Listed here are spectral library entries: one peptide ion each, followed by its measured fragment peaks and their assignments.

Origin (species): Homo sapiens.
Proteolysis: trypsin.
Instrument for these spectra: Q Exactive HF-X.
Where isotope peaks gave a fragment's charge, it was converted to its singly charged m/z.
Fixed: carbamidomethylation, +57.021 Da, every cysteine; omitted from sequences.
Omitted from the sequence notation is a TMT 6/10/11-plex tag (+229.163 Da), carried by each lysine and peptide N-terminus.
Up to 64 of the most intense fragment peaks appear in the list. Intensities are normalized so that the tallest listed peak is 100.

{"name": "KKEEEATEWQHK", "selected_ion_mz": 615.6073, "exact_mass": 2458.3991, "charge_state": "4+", "ions": [[1632.943, 100, "b8+"], [1780.014, 73], [513.335, 58, "y2+"], [248.181, 42], [230.170, 42, "cleaved tag"], [376.276, 35, "y1+"], [110.071, 35, "imm(H)"], [1781.993, 31], [2742.496, 27], [1604.949, 27, "a8+"], [2459.423, 23, "precursor+"], [159.092, 23, "imm(W)"], [2913.605, 22], [2079.152, 20], [2459.972, 17], [175.119, 17], [1623.885, 17], [2301.295, 16], [1503.900, 15, "b7+"], [2441.379, 12], [1402.854, 12, "b6+"], [1947.079, 12, "b10+"], [624.366, 12, "y3-NH3+"], [666.411, 11, "b5++"], [329.239, 10], [516.306, 10], [1614.929, 9, "b8-H2O+"], [1818.022, 8], [813.949, 8], [1709.934, 8], [136.076, 7], [2051.163, 7], [863.471, 7], [1225.660, 7], [1836.052, 7], [312.687, 7, "y3-NH3++"], [2286.252, 6], [820.454, 6], [1475.903, 6, "a7+"], [101.071, 6, "imm(Q)"], [1791.018, 6], [2301.147, 6], [2586.369, 6], [2459.280, 6], [1308.690, 6], [505.282, 5], [862.469, 5], [604.350, 5], [515.298, 5], [641.394, 5, "y3+"], [492.639, 5], [1459.910, 5], [176.160, 5], [765.418, 5], [651.371, 4], [301.243, 4], [1197.672, 4], [405.727, 4, "y4-NH3++"], [610.332, 4], [918.529, 4], [444.610, 4, "b5+++"], [609.349, 4], [702.725, 4], [674.361, 4]]}
Estimated probability: 99%

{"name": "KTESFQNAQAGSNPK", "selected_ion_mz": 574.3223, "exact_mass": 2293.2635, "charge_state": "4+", "ions": [[248.181, 100], [1293.719, 86, "b7+"], [1179.679, 58, "b6+"], [110.071, 57], [473.328, 54, "y2+"], [230.170, 46, "cleaved tag"], [1364.758, 36, "b8+"], [1051.616, 33, "b5+"], [1142.645, 30], [2296.251, 26], [376.276, 24, "y1+"], [1846.110, 23], [904.550, 21, "b4+"], [136.076, 20], [2646.415, 19], [561.915, 17], [1019.531, 17], [1085.624, 17], [175.119, 15], [553.319, 15], [1023.623, 13, "a5+"], [101.071, 12, "imm(Q)"], [561.715, 12], [1151.684, 12, "a6+"], [859.530, 12], [1492.814, 11, "b9+"], [2246.254, 11], [237.168, 11, "y2++"], [120.081, 11, "imm(F)"], [1059.712, 10], [1147.747, 10], [2649.422, 8], [1068.644, 8], [1424.778, 7], [562.115, 7], [226.118, 7], [678.370, 6], [691.395, 6], [1356.222, 6], [1265.726, 6, "a7+"], [195.087, 6], [1657.870, 6], [1595.835, 6], [530.277, 6], [731.425, 6, "y5+"], [1351.701, 6], [802.461, 5, "y6+"], [158.092, 5], [155.081, 5], [1475.788, 5, "b9-NH3+"], [1336.762, 4, "a8+"], [685.694, 4], [1687.981, 4], [1301.689, 4], [102.055, 4, "imm(E)"], [373.213, 4], [400.276, 4], [422.694, 4], [409.263, 4, "b3++"], [746.444, 4], [684.033, 4], [2140.142, 4], [886.542, 4, "b4-H2O+"], [1148.558, 4]]}
Estimated probability: 99%

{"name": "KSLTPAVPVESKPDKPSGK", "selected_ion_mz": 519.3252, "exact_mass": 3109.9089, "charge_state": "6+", "ions": [[889.551, 100], [230.170, 86, "cleaved tag"], [1056.682, 56, "b6+"], [861.556, 46], [110.071, 40], [506.318, 38], [1132.746, 35], [1956.175, 34, "y12+"], [888.592, 32, "b4+"], [2021.102, 28], [1366.858, 23], [393.234, 22], [418.250, 20], [666.348, 20], [133.043, 18], [1028.687, 18, "a6+"], [1760.053, 17, "y10+"], [1884.043, 16], [226.082, 16], [1269.805, 15], [1186.720, 15, "y7+"], [974.641, 14, "y5+"], [2158.160, 13], [376.276, 13, "y1+"], [400.240, 12], [169.134, 11], [1037.495, 11], [1770.957, 11], [1799.051, 11], [575.340, 11], [870.581, 11, "b4-H2O+"], [1859.122, 11, "y11+"], [248.181, 10], [795.391, 9], [917.655, 9], [1099.689, 9], [251.150, 9], [330.270, 8], [331.218, 8], [157.126, 8], [787.544, 8, "b3+"], [1631.009, 8, "y9+"], [183.149, 8], [223.155, 8], [1155.752, 8, "b7+"], [1557.966, 7], [1556.879, 7], [102.055, 7, "imm(E)"], [759.549, 7, "a3+"], [275.125, 7], [1045.714, 6], [197.129, 6], [844.562, 6], [1062.576, 6], [717.398, 6], [313.244, 6], [235.119, 6], [207.124, 5], [2467.370, 5], [2074.245, 5], [261.127, 5], [1037.574, 5], [1655.931, 5], [549.320, 5]]}
Estimated probability: 99%